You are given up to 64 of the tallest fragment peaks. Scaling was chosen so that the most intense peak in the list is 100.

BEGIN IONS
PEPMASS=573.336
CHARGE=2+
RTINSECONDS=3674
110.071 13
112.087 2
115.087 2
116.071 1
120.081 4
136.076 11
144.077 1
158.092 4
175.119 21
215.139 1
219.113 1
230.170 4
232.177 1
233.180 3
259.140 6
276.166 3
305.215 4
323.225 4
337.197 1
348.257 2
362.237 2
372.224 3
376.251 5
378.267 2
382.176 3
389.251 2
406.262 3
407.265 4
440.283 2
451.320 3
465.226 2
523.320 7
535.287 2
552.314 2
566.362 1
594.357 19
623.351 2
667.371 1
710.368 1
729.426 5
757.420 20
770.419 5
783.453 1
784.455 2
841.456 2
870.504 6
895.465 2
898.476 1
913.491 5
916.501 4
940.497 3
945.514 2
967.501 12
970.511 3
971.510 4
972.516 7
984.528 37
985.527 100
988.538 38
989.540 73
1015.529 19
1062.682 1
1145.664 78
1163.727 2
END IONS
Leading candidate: (+304.21)-AFAYLTR
Est. probability: 99%
Modified residues: a TMTpro tag on the N-terminus; Molecular formula: C48[13C]7H85N11[15N]2O13; Monoisotopic mass: 1144.6565 Da; Share of listed intensity explained: 37%; Bond coverage: 6 of 6; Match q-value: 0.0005; Protein match: RCG25289 (Epm2aip1, A6I3J2); Location: 561-567; Species: Rattus norvegicus; Measured neutral mass: 1144.657 Da; Order not fixed by the main ion series: none
Fragment assignments: {"1145.664": "precursor", "175.119": "y1", "757.420": "b4", "594.357": "b3", "136.076": "immonium Y", "523.320": "b2", "259.140": "y2-NH3", "870.504": "b5", "376.251": "b1", "770.419": "y6", "729.426": "a4", "305.215": "intact tag", "158.092": "y1-NH3", "120.081": "immonium F", "276.166": "y2", "382.176": "int FAY", "372.224": "y3-NH3", "623.351": "y5", "112.087": "immonium R-NH3", "348.257": "a1", "389.251": "y3", "552.314": "y4", "535.287": "y4-NH3", "566.362": "a3"}

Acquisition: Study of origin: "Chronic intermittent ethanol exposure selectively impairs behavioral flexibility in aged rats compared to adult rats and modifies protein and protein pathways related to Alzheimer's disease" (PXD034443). Sample origin: Rattus norvegicus. Recorded for this sample: material: hippocampus; time: aged (70 weeks old at start); tmt mix: ethanol gavage and water gavage rats; fraction: 5. The proteins underwent trypsin digestion. Instrument of acquisition: Q Exactive HF.